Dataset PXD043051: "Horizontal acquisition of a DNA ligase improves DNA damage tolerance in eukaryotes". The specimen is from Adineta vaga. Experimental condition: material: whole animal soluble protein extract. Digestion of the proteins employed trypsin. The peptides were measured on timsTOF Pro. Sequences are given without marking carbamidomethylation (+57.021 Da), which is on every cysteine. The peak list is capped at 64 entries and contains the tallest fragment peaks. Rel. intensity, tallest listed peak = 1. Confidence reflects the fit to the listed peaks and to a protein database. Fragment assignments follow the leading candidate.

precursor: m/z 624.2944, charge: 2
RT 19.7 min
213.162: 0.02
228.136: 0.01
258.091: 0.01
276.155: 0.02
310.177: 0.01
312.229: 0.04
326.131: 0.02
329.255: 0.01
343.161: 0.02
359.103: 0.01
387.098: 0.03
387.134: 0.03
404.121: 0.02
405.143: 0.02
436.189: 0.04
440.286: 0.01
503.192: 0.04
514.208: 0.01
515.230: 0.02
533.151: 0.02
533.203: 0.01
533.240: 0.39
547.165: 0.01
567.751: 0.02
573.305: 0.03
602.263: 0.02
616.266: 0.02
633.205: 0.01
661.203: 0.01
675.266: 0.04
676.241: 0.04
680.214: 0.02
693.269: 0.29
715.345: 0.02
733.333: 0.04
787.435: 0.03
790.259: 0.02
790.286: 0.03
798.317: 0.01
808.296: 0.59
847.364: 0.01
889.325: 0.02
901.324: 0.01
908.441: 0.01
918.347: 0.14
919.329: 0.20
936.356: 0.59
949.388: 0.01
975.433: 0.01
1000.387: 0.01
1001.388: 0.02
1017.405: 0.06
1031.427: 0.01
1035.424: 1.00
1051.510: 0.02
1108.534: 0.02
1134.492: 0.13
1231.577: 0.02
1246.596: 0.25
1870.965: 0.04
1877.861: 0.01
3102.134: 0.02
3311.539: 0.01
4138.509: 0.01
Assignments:
- 276.155: y2 +EK
- 436.189: y3 +C
- 533.240: y4 +P
- 693.269: y5 +C
- 808.296: y6 +D
- 936.356: y7 +Q
- 1035.424: y8 +V
- 1134.492: y9 +V
- 567.751: y9++
- 213.162: b2 +IV
- 312.229: b3 +V
- 440.286: b4 +Q
- 715.345: b6 +DC
- 515.230: y4-H2O
- 676.241: y5-NH3
- 790.286: y6-H2O
- 918.347: y7-H2O
- 919.329: y7-NH3
- 1017.405: y8-H2O
- 228.136: int VQ
- 258.091: int CP
- 343.161: int VQD
- 387.134: int PCE
- 404.121: int QDC
- 503.192: int VQDC
- 533.151: int DCPC
- 547.165: int CPCE
Best match: IVVQDCPCEK (almost certain)
Molecular formula: C51H86N14O18S2
Calculated monoisotopic mass: 1246.5686 Da
Error: +4.5 ppm
Intensity explained: 81%
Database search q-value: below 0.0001